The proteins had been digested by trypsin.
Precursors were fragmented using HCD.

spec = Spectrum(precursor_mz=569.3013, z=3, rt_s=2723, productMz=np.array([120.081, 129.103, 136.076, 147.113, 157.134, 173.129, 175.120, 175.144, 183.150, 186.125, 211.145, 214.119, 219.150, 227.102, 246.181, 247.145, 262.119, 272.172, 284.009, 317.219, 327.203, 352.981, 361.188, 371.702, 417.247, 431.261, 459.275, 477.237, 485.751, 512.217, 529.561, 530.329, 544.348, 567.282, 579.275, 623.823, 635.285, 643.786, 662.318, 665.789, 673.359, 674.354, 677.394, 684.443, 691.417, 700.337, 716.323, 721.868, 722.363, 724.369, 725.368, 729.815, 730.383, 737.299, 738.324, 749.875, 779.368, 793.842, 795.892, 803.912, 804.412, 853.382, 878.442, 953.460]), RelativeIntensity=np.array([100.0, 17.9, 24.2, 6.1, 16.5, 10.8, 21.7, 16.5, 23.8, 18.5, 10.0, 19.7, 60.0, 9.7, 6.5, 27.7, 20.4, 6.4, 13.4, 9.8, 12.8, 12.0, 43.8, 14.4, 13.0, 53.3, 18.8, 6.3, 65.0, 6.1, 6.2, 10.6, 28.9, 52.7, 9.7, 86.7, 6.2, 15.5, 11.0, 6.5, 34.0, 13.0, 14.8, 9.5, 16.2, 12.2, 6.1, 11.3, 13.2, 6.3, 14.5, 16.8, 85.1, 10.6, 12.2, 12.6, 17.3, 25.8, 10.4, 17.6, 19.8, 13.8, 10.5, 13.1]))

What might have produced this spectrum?
VFNVLYPMPADQRR, 99%

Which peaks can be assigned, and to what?
immonium F 120.08, immonium Y 136.08, y1 175.12, internal-NV-CO 186.13, internal-NV 214.12, a2 219.15, b2 247.15, internal-FN 262.12, internal-NVL 327.20, b3 361.19, y6++ 371.70, y3 459.28, y8-NH3++ 477.24, y8++ 485.75, internal-PMPAD 512.22, y9++ 567.28, y10++ 623.82, y11++ 673.36, y12-NH3++ 721.87, y12-NH3++ isotope 722.36, y6-NH3 725.37, y12++ 730.38, y13++ 803.91, y13++ isotope 804.41, y8-NH3 953.46

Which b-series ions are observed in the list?
b2 and b3.

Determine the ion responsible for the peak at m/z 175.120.
m/z 175.120: y1, the last residue (R), charge 1+.

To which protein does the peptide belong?
Activating molecule in BECN1-regulated autophagy protein 1 (AMBRA1, Q9C0C7), residues 994 to 1007.

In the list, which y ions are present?
y1, y3, y6, y8, y9, y10, y11, y12 and y13.